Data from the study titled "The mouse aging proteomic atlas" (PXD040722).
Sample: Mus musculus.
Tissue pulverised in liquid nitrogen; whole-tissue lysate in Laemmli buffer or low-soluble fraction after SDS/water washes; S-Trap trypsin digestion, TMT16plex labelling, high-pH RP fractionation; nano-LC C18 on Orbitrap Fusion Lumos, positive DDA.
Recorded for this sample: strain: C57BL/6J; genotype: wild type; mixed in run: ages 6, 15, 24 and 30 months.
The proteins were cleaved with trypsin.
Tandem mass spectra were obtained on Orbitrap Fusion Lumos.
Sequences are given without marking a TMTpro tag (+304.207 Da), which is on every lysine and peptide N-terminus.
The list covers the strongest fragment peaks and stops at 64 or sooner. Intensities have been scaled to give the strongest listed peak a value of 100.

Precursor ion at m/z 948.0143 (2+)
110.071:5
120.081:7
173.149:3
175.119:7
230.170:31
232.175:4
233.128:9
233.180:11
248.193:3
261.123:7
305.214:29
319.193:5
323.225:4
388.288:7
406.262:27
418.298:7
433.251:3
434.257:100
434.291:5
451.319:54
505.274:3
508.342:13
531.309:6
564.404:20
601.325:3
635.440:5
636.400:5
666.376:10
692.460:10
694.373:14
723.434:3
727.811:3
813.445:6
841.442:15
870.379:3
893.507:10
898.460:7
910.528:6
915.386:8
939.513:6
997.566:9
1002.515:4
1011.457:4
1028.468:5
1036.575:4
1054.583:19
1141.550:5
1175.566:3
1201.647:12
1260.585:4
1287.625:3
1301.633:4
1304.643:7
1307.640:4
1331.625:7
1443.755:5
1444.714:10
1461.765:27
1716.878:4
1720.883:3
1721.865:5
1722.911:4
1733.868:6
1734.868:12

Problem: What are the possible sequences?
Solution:
  EPYFGSW[+31.9898]GALK (probable)

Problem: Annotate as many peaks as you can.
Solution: imm(F) (120.081); int(PY-CO) (233.128); int(PY) (261.123); tag ion (305.214); a1 (406.262); b1 (434.257); y1-NH3 (434.291); y1 (451.319); b2 (531.309); y2 (564.404); y8^2 (601.325); y3 (635.440); a3 (666.376); y4 (692.460); b3 (694.373); a4 (813.445); b4 (841.442); y5-NH3 (893.507); b5 (898.460); y5 (910.528); y6 (997.566); y7-H2O (1036.575); y7 (1054.583); y8 (1201.647); b8 (1260.585); b9 (1331.625); y10-H2O (1443.755); b10 (1444.714); y10 (1461.765)

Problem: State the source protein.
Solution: Inhibitor of carbonic anhydrase (Inhca, Q9DBD0), residues 202 to 212.

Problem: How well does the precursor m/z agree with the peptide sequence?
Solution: Theoretical m/z 948.0134; mass error +1.0 ppm.

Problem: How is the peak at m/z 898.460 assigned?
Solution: The peak at m/z 898.460 is assigned to b5, which represents the first 5 residues (EPYFG), charge 1+.

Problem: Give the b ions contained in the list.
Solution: b1, b2, b3, b4, b5, b8, b9 and b10.